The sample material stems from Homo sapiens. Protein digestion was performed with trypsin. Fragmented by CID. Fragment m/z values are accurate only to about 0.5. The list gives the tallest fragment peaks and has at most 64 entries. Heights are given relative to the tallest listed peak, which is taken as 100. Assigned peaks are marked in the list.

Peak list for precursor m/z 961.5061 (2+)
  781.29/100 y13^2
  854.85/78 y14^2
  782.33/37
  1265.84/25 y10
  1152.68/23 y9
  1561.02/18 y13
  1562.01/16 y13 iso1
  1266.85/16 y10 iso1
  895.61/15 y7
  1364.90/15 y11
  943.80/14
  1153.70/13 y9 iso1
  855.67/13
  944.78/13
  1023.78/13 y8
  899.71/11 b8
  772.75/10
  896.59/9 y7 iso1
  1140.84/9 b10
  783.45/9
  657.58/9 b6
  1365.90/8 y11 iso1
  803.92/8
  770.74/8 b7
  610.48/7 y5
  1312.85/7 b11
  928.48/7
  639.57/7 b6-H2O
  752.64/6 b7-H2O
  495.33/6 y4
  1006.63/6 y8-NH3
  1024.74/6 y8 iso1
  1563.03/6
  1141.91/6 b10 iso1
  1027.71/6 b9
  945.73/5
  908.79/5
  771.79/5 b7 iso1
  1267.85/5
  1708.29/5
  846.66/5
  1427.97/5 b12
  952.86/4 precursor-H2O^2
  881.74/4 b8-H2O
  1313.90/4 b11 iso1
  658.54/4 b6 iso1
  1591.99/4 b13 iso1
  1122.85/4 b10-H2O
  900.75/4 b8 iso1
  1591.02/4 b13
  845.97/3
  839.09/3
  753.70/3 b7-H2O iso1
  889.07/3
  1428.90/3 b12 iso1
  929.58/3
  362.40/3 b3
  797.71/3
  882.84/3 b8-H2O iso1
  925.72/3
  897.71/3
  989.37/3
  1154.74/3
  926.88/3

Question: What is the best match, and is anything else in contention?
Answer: TLFPVVLEQLD[+57.0215]DYNAK (prob. 0.85); else something else (prob. 0.15)

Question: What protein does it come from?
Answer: Laminin subunit alpha-4 (LAMA4, Q16363), residues 469 to 484.

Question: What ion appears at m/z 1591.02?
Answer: m/z 1591.02 = b13; the first 13 residues (TLFPVVLEQLDDY), charge 1+.